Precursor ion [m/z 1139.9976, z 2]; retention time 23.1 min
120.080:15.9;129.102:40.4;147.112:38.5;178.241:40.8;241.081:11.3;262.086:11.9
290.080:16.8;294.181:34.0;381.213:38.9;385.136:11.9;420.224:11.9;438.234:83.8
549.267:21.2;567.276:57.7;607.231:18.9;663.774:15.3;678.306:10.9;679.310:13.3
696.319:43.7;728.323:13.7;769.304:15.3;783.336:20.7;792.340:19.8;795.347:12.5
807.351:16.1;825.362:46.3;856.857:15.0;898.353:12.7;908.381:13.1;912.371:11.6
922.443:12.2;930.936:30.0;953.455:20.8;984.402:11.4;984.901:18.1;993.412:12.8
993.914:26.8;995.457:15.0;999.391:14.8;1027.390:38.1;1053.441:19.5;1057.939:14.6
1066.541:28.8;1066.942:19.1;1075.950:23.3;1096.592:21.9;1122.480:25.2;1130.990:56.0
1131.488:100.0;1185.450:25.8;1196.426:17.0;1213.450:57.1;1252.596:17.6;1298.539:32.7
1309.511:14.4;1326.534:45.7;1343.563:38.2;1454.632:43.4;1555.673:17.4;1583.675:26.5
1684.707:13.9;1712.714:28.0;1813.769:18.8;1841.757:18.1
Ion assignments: 1131.488 is precursor-NH3++; 438.234 is y4+; 567.276 is y5+; 1213.450 is b10+; 1130.990 is precursor-H2O++; 825.362 is y7+; 1326.534 is b11+; 696.319 is y6+; 1454.632 is b12+; 129.102 is y1-H2O+; 381.213 is y3+; 147.112 is y1+; 1027.390 is b8+; 294.181 is y2+; 1298.539 is a11+; 930.936 is y16++; 1066.541 is y9+; 1712.714 is b14+; 993.914 is b17++ isotope; 1583.675 is b13+; 1185.450 is a10+; 549.267 is y5-H2O+; 953.455 is y8+; 783.336 is b13-H2O++; 792.340 is b13++; 1066.942 is b18++; 607.231 is b10++; 1813.769 is a15+; 984.901 is b17-NH3++; 1841.757 is b15+; 1252.596 is y11+; 1555.673 is a13+; 1196.426 is b10-NH3+; 290.080 is b2+; 807.351 is y7-H2O+; 120.080 is F immonium; 769.304 is b6+; 663.774 is b11++; 856.857 is b14++; 995.457 is y17++; 999.391 is a8+; 1057.939 is b18-H2O++; 1309.511 is b11-NH3+; 993.412 is b17++; 898.353 is b7+; 420.224 is y4-H2O+; 262.086 is a2+; 912.371 is b15-H2O++; 984.402 is b17-H2O++; 678.306 is y6-H2O+
First choice: C(+57.02)EEGHREEGELKEEEGSFK
Confidence in the match: firm
Modified residues: carbamidomethylation on C1; Molecular formula: C93H143N27O38S; Mass error: -0.1 ppm; Backbone bonds with an ion: 14 of 18; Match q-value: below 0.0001; Precursor neutral mass: 2277.981 Da

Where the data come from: Sample from Prevotella intermedia ATCC 25611 = DSM 20706. The digesting enzyme was trypsin. Mass spectrometer used: Orbitrap Fusion Lumos.